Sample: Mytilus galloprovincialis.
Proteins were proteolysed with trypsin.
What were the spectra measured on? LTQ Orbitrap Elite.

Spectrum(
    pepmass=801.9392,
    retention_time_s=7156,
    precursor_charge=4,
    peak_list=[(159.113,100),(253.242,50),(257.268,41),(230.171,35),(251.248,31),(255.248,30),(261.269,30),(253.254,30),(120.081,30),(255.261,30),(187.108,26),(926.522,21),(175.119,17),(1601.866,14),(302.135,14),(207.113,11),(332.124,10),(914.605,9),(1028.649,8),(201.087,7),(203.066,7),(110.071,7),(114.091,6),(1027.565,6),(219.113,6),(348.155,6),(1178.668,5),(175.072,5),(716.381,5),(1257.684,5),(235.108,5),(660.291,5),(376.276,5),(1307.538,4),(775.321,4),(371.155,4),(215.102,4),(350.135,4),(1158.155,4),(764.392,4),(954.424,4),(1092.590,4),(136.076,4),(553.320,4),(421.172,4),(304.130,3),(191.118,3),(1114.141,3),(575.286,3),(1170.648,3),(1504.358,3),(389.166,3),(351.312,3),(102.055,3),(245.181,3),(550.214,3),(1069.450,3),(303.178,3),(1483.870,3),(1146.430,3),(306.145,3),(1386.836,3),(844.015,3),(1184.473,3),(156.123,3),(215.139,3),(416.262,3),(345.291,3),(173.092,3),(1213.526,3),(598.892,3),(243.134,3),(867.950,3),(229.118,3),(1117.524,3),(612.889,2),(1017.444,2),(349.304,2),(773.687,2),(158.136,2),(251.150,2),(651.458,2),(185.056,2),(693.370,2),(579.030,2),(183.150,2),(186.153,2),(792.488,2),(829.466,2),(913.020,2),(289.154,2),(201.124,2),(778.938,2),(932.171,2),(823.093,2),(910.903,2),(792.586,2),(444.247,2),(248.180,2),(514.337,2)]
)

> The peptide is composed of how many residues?
23 residues.

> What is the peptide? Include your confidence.
1) SVDSFAEIEEQEK[TMT6plex]VK[TMT6plex]TPLYHIQR 0.99

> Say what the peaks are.
175.119 (y1); 303.178 (y2); 416.262 (y3); 553.320 (y4); 716.381 (y5); 829.466 (y6); 926.522 (y7); 1027.565 (y8); 1114.141 (y14^2+); 1178.668 (y15^2+); 187.108 (b2); 302.135 (b3); 389.166 (b4); 371.155 (b4-H2O); 159.113 (a2); 306.145 (internal SFA); 332.124 (internal DSF-H2O); 348.155 (internal FAE); 350.135 (internal DSF); 421.172 (internal DSFA); 102.055 (Imm-E); 110.071 (Imm-H); 120.081 (Imm-F); 136.076 (Imm-Y); 230.171 (intact tag)

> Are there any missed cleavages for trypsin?
Cleavage was missed after K13 and K15, for a total of 2.

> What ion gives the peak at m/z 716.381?
The peak at m/z 716.381 belongs to y5, i.e. the last 5 residues (YHIQR), charge 1+.

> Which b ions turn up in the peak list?
b2, b3 and b4.

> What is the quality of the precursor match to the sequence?
The error is +1.4 ppm, given a calculated m/z of 801.9381.